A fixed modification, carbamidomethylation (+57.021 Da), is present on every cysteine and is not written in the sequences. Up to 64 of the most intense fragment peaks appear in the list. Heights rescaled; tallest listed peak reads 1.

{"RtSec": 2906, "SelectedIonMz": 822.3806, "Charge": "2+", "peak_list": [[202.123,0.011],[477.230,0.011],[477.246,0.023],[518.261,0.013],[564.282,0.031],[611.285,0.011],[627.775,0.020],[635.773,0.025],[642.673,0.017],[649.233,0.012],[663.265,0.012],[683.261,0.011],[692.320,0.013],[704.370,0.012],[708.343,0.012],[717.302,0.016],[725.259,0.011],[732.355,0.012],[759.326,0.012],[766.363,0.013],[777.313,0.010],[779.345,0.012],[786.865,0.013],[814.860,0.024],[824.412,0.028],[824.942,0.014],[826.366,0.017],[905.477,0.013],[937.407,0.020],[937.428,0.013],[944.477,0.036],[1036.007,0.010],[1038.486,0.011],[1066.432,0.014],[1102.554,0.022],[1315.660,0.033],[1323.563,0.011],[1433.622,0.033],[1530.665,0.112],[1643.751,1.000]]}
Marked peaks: 1643.75 precursor | 1530.67 y13 | 1433.62 y12 | 564.28 y5 | 635.77 y11^2+ | 477.25 y4 | 937.41 y8 | 717.30 y12^2+ | 692.32 y6 | 1323.56 b12-H2O
Proposed sequence: IPYGFENMQSSSQR
Match confidence: firm, 99%
Other possibilities: none in contention
Modified residues: none
Formula: C70H106N20O24S
Intensity explained: 74%
Backbone bonds with an ion: 7 of 13
Observed mass: 1642.747 Da
Order not shown by the fragments: G4-E6, N7-M8, S11-R14

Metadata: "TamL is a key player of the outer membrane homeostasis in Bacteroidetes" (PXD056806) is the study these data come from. The sample material stems from Flavobacterium johnsoniae. Sample conditions: medium: CYE medium. Proteins were digested with trypsin. Measurements were performed with timsTOF Pro as the instrument.